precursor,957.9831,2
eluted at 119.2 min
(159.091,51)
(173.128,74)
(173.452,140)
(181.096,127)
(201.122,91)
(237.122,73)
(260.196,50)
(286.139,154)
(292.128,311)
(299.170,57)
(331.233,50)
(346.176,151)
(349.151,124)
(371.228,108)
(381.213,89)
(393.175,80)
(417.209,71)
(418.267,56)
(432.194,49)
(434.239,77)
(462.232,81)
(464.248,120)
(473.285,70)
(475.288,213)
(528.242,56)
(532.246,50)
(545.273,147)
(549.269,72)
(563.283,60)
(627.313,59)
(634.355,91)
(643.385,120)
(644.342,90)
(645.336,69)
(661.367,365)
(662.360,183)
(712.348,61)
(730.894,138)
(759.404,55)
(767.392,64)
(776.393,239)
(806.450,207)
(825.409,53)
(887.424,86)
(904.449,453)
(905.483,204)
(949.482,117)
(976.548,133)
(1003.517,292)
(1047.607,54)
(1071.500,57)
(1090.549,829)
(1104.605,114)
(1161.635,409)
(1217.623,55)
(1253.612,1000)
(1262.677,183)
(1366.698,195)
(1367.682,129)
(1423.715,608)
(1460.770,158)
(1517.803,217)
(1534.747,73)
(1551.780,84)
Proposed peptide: VTYQGLYSVQDWGSAIK
ID confidence: very high
Alternative assignments: none close
PTMs: none | Chemical formula: C88H131N21O27 | Mass error: -0.4 ppm | From protein: Uroporphyrinogen decarboxylase (ABID13_002836, A0A3E2VSA2) | Protein positions: 55-71 | Protein's organism: Enterocloster citroniae | Measured neutral mass: 1913.952 Da
Peak identities:
(159.091,51) "Imm-W"
(173.128,74) "a2"
(173.452,140) "n/a"
(181.096,127) "n/a"
(201.122,91) "b2"
(237.122,73) "n/a"
(260.196,50) "y2"
(286.139,154) "n/a"
(292.128,311) "int(YQ)"
(299.170,57) "int(QGL)"
(331.233,50) "y3"
(346.176,151) "b3-H2O"
(349.151,124) "int(YQG)"
(371.228,108) "n/a"
(381.213,89) "n/a"
(393.175,80) "int(TYQ)"
(417.209,71) "n/a"
(418.267,56) "y4"
(432.194,49) "n/a"
(434.239,77) "n/a"
(462.232,81) "int(YQGL)"
(464.248,120) "n/a"
(473.285,70) "n/a"
(475.288,213) "y5"
(528.242,56) "n/a"
(532.246,50) "b5-NH3"
(545.273,147) "n/a"
(549.269,72) "b5"
(563.283,60) "n/a"
(627.313,59) "y11(2+)"
(634.355,91) "a6"
(643.385,120) "n/a"
(644.342,90) "b6-H2O"
(645.336,69) "n/a"
(661.367,365) "y6"
(662.360,183) "b6"
(712.348,61) "n/a"
(730.894,138) "n/a"
(759.404,55) "n/a"
(767.392,64) "y14-H2O(2+)"
(776.393,239) "y7"
(806.450,207) "n/a"
(825.409,53) "b7"
(887.424,86) "y8-NH3"
(904.449,453) "y8"
(905.483,204) "n/a"
(949.482,117) "precursor-NH3(2+)"
(976.548,133) "n/a"
(1003.517,292) "y9"
(1047.607,54) "n/a"
(1071.500,57) "n/a"
(1090.549,829) "y10"
(1104.605,114) "n/a"
(1161.635,409) "n/a"
(1217.623,55) "n/a"
(1253.612,1000) "y11"
(1262.677,183) "n/a"
(1366.698,195) "y12"
(1367.682,129) "n/a"
(1423.715,608) "y13"
(1460.770,158) "n/a"
(1517.803,217) "n/a"
(1534.747,73) "y14-NH3"
(1551.780,84) "y14"

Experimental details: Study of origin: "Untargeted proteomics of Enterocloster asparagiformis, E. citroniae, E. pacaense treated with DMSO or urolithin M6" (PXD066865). Experimental condition: material: cell lysate; treatment: vehicle (DMSO); time: 4 h. Proteins were subjected to digestion with trypsin. Spectra from Orbitrap Fusion.